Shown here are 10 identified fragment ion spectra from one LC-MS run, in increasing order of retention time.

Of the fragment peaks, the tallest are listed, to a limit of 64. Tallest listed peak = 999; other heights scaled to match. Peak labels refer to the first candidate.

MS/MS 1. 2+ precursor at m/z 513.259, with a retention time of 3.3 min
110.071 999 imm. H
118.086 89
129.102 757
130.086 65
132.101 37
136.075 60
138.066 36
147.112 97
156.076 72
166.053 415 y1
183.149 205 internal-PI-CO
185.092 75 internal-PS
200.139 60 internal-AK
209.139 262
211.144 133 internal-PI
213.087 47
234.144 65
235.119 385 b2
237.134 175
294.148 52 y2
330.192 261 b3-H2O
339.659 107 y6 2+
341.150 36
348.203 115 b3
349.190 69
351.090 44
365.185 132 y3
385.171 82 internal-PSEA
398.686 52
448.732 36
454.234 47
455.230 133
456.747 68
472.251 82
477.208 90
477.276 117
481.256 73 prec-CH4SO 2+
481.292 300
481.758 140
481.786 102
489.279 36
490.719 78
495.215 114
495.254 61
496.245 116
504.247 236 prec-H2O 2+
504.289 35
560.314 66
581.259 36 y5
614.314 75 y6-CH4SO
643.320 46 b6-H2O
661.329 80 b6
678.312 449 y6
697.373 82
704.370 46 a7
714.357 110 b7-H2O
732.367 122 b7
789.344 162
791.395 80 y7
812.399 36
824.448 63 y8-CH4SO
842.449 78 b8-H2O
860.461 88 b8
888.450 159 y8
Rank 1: HPIPSEAKM[Oxidation] (confidence 0.99)
Elemental formula: C44H72N12O14S; Measured neutral mass: 1024.503 Da

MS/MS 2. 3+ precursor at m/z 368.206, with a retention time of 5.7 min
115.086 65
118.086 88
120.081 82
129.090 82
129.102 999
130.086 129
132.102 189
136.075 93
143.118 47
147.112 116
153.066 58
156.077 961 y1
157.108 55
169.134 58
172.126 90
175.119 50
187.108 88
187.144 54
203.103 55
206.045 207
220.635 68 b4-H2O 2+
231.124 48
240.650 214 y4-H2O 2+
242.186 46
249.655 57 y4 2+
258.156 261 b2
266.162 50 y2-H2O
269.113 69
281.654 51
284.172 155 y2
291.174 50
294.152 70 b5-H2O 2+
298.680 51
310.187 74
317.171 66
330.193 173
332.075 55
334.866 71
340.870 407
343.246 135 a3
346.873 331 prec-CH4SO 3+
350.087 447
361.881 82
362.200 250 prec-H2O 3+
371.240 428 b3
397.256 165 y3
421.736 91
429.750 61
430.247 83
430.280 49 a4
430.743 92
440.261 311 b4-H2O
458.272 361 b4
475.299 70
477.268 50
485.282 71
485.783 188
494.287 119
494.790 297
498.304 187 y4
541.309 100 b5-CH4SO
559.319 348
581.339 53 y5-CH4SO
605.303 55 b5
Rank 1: RTLSM[Oxidation]TLKH (confidence 0.99)
Elemental formula: C46H83N15O14S; Measured neutral mass: 1101.596 Da

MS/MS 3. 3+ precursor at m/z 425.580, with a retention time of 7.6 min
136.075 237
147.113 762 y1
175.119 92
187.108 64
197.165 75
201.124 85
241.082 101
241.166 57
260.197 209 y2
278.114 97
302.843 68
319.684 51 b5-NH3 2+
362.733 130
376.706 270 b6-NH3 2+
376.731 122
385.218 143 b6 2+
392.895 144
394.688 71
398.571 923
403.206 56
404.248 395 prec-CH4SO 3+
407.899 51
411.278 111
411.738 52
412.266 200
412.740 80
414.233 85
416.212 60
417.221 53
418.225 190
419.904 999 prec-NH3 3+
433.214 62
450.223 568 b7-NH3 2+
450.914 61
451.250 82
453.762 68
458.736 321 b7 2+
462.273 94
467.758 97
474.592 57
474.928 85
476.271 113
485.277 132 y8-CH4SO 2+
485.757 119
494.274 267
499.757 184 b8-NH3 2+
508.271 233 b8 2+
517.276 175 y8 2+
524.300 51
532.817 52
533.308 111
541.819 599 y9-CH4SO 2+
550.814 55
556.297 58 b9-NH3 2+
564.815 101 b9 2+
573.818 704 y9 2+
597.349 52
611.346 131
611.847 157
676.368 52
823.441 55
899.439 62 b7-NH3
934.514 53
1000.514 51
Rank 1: KLRQENM[Oxidation]VLK (confidence 0.99)
Elemental formula: C54H99N17O16S; Measured neutral mass: 1273.718 Da

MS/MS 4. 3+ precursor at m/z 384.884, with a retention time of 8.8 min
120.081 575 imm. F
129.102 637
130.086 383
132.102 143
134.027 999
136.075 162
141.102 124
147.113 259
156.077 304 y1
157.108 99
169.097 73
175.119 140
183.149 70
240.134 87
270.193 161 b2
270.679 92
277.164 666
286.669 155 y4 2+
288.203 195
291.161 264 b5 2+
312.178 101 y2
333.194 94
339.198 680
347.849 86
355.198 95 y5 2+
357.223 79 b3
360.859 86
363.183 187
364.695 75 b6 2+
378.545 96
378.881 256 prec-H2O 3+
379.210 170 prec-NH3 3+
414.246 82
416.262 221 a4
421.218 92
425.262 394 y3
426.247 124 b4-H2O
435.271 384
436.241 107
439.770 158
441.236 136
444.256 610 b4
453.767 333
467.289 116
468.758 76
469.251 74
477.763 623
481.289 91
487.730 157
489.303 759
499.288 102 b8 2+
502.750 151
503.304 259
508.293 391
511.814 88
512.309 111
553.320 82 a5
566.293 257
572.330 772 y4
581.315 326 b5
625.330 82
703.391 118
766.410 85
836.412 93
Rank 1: RLSSHFIRH (confidence 0.99)
Elemental formula: C51H81N19O12; Measured neutral mass: 1151.630 Da

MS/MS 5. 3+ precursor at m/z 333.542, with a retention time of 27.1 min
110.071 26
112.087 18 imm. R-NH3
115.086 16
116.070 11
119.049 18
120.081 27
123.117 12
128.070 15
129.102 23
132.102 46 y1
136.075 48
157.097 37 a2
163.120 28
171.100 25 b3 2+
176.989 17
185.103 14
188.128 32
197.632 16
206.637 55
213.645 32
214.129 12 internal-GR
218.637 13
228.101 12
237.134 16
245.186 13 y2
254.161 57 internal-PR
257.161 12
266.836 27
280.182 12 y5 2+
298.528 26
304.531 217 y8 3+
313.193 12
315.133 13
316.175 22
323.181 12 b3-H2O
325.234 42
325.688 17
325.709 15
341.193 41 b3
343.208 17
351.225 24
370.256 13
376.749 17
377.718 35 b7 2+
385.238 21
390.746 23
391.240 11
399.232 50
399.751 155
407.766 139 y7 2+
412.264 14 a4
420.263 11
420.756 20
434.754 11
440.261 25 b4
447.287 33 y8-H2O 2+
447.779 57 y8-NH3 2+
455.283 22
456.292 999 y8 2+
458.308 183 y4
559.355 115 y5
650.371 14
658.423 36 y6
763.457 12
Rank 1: SPRVTGRLL (confidence 0.99)
Elemental formula: C43H79N15O12; Measured neutral mass: 997.604 Da

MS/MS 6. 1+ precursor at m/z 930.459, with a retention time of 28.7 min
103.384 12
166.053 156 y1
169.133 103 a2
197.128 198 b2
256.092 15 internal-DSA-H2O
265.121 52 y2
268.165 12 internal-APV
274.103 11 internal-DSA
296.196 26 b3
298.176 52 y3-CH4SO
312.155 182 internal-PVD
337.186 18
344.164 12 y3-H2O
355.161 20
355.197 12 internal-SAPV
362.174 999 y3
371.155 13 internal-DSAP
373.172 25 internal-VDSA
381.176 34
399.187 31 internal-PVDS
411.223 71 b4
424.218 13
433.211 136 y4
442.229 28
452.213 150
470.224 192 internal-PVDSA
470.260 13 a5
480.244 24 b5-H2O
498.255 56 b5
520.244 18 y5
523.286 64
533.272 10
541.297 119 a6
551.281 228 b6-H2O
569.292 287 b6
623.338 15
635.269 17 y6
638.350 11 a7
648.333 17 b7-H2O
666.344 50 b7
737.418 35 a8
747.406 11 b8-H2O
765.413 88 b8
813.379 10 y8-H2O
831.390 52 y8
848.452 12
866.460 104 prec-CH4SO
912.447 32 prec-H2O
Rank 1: VPVDSAPVM[Oxidation] (confidence 0.99)
Elemental formula: C40H67N9O14S; Measured neutral mass: 929.452 Da

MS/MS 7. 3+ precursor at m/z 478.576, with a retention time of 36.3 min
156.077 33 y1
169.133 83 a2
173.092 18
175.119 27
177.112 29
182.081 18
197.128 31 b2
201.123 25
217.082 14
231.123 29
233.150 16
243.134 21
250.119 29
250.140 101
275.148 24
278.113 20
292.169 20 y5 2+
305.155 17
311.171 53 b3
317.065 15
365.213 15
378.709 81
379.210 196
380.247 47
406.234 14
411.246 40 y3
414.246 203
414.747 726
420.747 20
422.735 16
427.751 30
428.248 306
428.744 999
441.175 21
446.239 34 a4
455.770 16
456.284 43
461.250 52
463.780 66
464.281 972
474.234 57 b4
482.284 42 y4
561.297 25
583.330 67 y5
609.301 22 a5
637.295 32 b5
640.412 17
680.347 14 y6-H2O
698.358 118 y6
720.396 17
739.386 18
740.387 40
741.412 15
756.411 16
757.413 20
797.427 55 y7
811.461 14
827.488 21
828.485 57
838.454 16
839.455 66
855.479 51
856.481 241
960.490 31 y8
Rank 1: PVNYYVDTAVRH (confidence 0.90)
Elemental formula: C65H96N18O19; Measured neutral mass: 1432.706 Da

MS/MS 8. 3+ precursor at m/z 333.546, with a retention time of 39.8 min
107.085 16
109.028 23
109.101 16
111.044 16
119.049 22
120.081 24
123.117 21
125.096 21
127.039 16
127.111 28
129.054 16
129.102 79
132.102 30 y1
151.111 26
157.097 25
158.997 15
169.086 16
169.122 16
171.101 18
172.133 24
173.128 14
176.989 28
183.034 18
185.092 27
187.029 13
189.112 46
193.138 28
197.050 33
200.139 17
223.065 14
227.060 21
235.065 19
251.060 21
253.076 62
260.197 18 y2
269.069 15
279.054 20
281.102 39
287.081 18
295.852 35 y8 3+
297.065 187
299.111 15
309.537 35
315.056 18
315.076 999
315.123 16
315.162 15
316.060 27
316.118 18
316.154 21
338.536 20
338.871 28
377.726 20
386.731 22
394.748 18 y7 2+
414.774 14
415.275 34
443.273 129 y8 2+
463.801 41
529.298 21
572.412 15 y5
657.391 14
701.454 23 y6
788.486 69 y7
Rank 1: LPSEAKLKL (confidence 0.90)
Elemental formula: C46H83N11O13; Measured neutral mass: 997.616 Da

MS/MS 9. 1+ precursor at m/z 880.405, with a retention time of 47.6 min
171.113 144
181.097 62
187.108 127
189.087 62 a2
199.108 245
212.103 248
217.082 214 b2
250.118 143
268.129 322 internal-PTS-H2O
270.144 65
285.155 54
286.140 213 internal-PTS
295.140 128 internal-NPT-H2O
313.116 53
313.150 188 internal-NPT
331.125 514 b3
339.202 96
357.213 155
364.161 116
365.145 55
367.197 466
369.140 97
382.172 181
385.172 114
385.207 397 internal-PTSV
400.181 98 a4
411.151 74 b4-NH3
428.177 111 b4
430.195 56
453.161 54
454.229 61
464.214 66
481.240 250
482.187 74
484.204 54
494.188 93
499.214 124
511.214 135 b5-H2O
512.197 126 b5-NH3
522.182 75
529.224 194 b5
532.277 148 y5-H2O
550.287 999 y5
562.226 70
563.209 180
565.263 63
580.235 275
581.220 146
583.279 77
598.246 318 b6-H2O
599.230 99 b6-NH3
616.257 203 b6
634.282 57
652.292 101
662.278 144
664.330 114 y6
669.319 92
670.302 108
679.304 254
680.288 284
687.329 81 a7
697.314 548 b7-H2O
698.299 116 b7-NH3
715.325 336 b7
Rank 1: SENPTSVF (confidence 0.99)
Elemental formula: C38H57N9O15; Measured neutral mass: 879.398 Da

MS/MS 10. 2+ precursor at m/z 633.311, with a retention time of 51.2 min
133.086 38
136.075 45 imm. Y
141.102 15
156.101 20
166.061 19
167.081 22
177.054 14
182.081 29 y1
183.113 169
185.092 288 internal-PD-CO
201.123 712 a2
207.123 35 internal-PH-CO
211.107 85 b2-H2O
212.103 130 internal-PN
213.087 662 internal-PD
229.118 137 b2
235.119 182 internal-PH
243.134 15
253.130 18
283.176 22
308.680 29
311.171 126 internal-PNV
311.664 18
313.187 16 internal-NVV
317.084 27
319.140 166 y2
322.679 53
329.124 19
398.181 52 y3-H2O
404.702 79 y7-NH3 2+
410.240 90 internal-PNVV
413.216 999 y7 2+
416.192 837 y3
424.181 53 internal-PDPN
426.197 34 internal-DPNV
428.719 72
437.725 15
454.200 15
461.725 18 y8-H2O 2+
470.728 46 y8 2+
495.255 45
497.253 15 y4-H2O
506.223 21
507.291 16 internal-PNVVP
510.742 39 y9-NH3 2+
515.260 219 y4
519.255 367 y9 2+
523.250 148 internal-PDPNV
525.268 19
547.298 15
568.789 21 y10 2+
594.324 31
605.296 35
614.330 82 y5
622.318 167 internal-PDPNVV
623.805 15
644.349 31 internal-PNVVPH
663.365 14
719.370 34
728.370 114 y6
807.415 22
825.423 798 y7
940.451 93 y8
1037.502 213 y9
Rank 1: EVPDPNVVPHY (confidence 0.99)
Elemental formula: C58H84N14O18; Measured neutral mass: 1264.607 Da

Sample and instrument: Sample from Homo sapiens. W6/32 immunoprecipitation of MHC class I from CHAPS lysates, TFA elution, split onto C18 Sep-Pak with 5/20/35/50% ACN or sequential elution, C18 desalting; nanoLC (EASY-nLC 1200, C18-AQ, 44 min) on Orbitrap Exploris 480 / Q Exactive, DDA. The sample: strain: LP-1; material: cell line MHC class I immunopeptides; extract: 20% acetonitrile C18 elution. The experiment did not involve protease digestion of the sample. Frag. method: HCD.